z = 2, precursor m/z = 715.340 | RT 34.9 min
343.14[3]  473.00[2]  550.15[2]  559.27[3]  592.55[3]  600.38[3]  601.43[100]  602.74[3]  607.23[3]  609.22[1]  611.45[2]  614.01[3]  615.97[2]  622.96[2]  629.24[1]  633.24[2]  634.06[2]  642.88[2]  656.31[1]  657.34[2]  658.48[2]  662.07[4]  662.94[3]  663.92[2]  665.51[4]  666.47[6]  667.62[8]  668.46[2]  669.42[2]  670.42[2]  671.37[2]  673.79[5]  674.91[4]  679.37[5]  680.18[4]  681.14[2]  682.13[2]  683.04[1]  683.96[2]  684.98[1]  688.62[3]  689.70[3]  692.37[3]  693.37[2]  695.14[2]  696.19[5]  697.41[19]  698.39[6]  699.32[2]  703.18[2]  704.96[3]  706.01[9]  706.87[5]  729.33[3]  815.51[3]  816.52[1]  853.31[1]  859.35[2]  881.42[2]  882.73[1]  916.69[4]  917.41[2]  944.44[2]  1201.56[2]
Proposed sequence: EVPC(+57.02)SQGLTDAPR
Confidence: high
Modified residues: carbamidomethylation on C4; Chemical formula: C58H96N18O22S; Matched intensity: 41%; Cleavages seen: 4 of 12; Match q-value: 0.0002; Precursor neutral mass: 1428.665 Da
Assigned peaks:
343.14[3][y3]  473.00[2][unassigned]  550.15[2][unassigned]  559.27[3][y5]  592.55[3][unassigned]  600.38[3][unassigned]  601.43[100][y11^2]  602.74[3][unassigned]  607.23[3][unassigned]  609.22[1][unassigned]  611.45[2][unassigned]  614.01[3][unassigned]  615.97[2][unassigned]  622.96[2][unassigned]  629.24[1][unassigned]  633.24[2][unassigned]  634.06[2][unassigned]  642.88[2][unassigned]  656.31[1][unassigned]  657.34[2][unassigned]  658.48[2][unassigned]  662.07[4][unassigned]  662.94[3][unassigned]  663.92[2][unassigned]  665.51[4][unassigned]  666.47[6][unassigned]  667.62[8][unassigned]  668.46[2][unassigned]  669.42[2][unassigned]  670.42[2][unassigned]  671.37[2][unassigned]  673.79[5][unassigned]  674.91[4][unassigned]  679.37[5][unassigned]  680.18[4][unassigned]  681.14[2][unassigned]  682.13[2][unassigned]  683.04[1][unassigned]  683.96[2][unassigned]  684.98[1][unassigned]  688.62[3][unassigned]  689.70[3][unassigned]  692.37[3][unassigned]  693.37[2][unassigned]  695.14[2][unassigned]  696.19[5][unassigned]  697.41[19][unassigned]  698.39[6][unassigned]  699.32[2][unassigned]  703.18[2][unassigned]  704.96[3][unassigned]  706.01[9][precursor-H2O^2]  706.87[5][unassigned]  729.33[3][y7]  815.51[3][unassigned]  816.52[1][unassigned]  853.31[1][unassigned]  859.35[2][unassigned]  881.42[2][unassigned]  882.73[1][unassigned]  916.69[4][unassigned]  917.41[2][unassigned]  944.44[2][unassigned]  1201.56[2][y11]

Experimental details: Digestion enzyme: trypsin. Fragmentation used: CID. Fragment masses are of low resolution, good to about 0.5 m/z.